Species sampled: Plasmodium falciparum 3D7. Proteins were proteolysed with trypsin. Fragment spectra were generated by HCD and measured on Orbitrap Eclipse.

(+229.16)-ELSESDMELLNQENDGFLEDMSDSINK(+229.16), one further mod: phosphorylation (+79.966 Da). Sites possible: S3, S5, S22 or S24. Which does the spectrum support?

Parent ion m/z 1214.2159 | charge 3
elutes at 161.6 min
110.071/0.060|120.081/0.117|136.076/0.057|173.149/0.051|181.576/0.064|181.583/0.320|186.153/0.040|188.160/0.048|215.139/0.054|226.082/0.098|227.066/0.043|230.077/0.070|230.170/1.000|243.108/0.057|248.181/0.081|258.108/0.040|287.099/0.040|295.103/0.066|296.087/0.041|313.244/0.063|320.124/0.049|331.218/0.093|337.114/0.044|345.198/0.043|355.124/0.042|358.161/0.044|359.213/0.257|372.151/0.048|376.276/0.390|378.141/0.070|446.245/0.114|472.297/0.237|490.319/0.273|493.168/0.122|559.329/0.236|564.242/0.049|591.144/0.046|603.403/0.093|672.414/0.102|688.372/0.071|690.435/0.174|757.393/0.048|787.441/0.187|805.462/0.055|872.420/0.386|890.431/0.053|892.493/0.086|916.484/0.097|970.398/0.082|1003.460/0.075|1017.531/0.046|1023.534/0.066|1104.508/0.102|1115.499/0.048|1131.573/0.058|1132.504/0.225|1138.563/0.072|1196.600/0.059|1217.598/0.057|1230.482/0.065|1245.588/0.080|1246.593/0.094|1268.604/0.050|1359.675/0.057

A fit to b3+ at 559.329 and b4+ at 688.372 is obtained with S5 and not with S3. Checked against y6+ at 892.493, b6+ at 970.398 and y8+ at 1138.563: S5 fits, no fit for S22. With the modification on S5 there is a fit to y4+ at 690.435, y6+ at 892.493 and b6+ at 970.398; with it on S24 there is not. The site is S5, and the peptide is written (+229.16)-ELSES(+79.97)DMELLNQENDGFLEDMSDSINK(+229.16).

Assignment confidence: high, 99%
Ions assigned: {"y1+": 376.28, "y2+": 490.32, "y3+": 603.40, "y4+": 690.44, "y5+": 805.46, "y6+": 892.49, "y7+": 1023.53, "y8+": 1138.56, "b1+": 359.21, "b2+": 472.30, "b3+": 559.33, "b4+": 688.37, "b6+": 970.40, "b8+": 1230.48, "b5-H3PO4+": 757.39, "b6-H3PO4+": 872.42, "b7-H3PO4+": 1003.46, "b8-H3PO4+": 1132.50, "b9-H3PO4+": 1245.59, "a1+": 331.22, "int(ND)": 230.08, "int(NQ)": 243.11, "int(QE)": 258.11, "int(NDG)": 287.10, "int(DGF)": 320.12, "int(LED)": 358.16, "int(NQE)": 372.15, "Imm-F": 120.08, "whole tag": 230.17, "b9-H3PO4+ 13C": 1246.59}